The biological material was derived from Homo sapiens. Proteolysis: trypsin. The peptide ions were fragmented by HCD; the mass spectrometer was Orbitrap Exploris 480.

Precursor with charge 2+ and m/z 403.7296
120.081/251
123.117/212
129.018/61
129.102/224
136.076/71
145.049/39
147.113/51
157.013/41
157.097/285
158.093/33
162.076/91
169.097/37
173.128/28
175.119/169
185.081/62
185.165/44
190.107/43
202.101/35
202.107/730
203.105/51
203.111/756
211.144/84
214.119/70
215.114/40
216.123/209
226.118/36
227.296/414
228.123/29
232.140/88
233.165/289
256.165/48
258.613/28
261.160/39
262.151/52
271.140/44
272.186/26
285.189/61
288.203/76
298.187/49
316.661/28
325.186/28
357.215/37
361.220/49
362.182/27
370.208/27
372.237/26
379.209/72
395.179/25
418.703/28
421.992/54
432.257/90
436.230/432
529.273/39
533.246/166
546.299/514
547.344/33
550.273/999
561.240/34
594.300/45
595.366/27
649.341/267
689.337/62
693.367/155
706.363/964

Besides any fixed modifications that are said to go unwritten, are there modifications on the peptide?
No modifications to list.

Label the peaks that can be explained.
175.119 = y_1 +R | 262.151 = y_2 +S | 361.220 = y_3 +V | 432.257 = y_4 +A | 546.299 = y_5 +N | 693.367 = y_6 +F | 261.160 = b_2 +LF | 158.093 = y_1-NH3 | 529.273 = y_5-NH3 | 233.165 = a_2 | 120.081 = Imm-F

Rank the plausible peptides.
LFNAVSR
Posterior probability: 98%
Likely also present: VGVNGFGR, charge 2, m/z 403.22; its peaks: 157.097 = b_2 | 232.140 = y_2 | 256.165 = b_3 | 370.208 = b_4 | 379.209 = y_3 | 436.230 = y_4 | 550.273 = y_5 | 649.341 = y_6 | 706.363 = y_7